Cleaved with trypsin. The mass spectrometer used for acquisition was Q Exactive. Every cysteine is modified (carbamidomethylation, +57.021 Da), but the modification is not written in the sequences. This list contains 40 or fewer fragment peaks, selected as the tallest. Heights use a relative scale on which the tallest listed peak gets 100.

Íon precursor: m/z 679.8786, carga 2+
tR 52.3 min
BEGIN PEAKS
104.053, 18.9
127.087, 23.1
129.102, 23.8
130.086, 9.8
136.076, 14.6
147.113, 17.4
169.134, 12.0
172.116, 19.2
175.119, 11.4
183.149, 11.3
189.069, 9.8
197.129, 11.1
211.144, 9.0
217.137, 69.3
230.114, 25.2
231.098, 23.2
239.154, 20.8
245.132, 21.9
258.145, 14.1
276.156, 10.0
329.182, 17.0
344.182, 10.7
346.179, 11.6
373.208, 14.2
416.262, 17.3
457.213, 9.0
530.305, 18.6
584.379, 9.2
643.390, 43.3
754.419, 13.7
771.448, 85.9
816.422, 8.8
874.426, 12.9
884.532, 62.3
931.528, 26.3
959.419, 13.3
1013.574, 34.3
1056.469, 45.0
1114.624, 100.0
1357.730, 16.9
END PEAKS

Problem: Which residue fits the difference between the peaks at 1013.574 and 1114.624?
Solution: The two peaks differ by 101.050; this matches threonine (T), residue mass 101.048.

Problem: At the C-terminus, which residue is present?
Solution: R (arginine).

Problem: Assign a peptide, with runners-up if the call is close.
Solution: MITEIQLNAVAR
Est. probability: 0.99
Alternative assignments: none

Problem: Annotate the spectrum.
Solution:
104.053	immonium M
175.119	y1
217.137	a2
231.098	int TE
245.132	b2
344.182	int ITE
346.179	b3
416.262	y4
457.213	b4-H2O
530.305	y5
643.390	y6
754.419	y7-NH3
771.448	y7
884.532	y8
1013.574	y9
1114.624	y10

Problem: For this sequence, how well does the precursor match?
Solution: Theory gives m/z 679.8767; the error is then +2.9 ppm.